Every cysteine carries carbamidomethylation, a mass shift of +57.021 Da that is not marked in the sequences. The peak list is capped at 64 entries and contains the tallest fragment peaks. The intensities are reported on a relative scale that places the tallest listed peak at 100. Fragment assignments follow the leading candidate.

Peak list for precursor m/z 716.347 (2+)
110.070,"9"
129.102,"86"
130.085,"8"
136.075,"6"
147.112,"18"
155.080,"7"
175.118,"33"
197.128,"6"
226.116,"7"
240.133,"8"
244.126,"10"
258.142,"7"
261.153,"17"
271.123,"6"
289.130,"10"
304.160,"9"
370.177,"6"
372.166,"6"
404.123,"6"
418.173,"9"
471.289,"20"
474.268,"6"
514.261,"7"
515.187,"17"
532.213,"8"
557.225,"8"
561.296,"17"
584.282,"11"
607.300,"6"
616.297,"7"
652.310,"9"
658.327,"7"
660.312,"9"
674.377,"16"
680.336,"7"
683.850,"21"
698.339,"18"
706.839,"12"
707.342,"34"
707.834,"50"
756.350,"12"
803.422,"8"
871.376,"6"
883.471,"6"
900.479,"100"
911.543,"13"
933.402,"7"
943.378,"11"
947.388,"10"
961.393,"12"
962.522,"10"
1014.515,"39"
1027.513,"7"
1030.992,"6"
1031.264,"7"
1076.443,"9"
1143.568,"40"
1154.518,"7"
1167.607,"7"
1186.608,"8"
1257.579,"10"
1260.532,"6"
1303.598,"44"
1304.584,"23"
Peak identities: y1+ +R = 175.12, y2+ +E = 304.16, y4+ +GL = 474.27, y5+ +S = 561.30, y6+ +L = 674.38, y7+ +E = 803.42, y8+ +P = 900.48, y9+ +N = 1014.52, y10+ +E = 1143.57, y11+ +C = 1303.60, y11++ = 652.31, b2+ +KC = 289.13, b3+ +E = 418.17, b4+ +N = 532.21, b11+ = 1257.58, b2-H2O+ = 271.12, b4-NH3+ = 515.19, precursor-H2O++ = 707.34, precursor-NH3++ = 707.83, LSG-H2O internal = 240.13, LSG internal = 258.14, CEN internal = 404.12
Best match: KCENPELSGLER
Chance of being right: 99%
Mods: only the fixed ones | Chemical formula: C58H98N18O22S | Matched intensity: 50% | Cleavages seen: 10 of 11 | Residues the ladder does not order: G9-L10

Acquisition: Conditions of this sample: run type: standard. Method used for fragmentation: HCD. The peptides are synthetic standards.